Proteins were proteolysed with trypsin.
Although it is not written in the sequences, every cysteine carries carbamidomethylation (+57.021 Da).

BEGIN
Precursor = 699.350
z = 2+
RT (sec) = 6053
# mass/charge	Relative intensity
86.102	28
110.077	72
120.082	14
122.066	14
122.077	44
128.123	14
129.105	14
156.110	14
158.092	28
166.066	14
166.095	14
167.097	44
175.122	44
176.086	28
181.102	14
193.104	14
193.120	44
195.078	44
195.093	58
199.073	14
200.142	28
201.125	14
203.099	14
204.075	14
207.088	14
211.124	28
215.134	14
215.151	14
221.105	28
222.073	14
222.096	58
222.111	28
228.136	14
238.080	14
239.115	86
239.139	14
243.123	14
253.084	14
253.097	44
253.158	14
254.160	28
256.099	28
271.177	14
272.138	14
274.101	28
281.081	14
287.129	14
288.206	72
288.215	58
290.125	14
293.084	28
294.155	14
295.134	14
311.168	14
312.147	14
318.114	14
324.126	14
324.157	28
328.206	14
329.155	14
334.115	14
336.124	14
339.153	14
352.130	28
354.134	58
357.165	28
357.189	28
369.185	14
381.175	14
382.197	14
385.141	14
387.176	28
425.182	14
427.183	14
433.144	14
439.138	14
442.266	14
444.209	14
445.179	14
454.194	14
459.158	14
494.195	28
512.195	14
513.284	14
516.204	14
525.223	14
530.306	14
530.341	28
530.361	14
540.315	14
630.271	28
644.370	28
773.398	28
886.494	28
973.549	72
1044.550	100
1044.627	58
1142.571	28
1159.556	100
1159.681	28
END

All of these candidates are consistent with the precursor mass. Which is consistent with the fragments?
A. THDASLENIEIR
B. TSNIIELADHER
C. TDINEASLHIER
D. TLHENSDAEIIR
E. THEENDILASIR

Option: A; peptide: THDASLENIEIR. Ion types: b and y; matched: 13 for A, 1 for B, 2 for C, 4 for D and 4 for E.

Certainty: confident
Fragment annotation: 1044.550 is y(9); 1159.556 is y(10); 239.115 is b(2); 288.206 is y(2); 973.549 is y(8); 354.134 is b(3); 175.122 is y(1); 158.092 is y(1)-NH3; 211.124 is a(2); 221.105 is b(2)-H2O; 274.101 is internal DAS; 494.195 is b(5)-H2O; 530.341 is y(4); 644.370 is y(5); 773.398 is y(6); 886.494 is y(7); 1142.571 is y(10)-NH3; 271.177 is y(2)-NH3; 324.126 is internal HDA; 336.124 is b(3)-H2O; 425.182 is b(4); 444.209 is internal SLEN; 512.195 is b(5); 513.284 is y(4)-NH3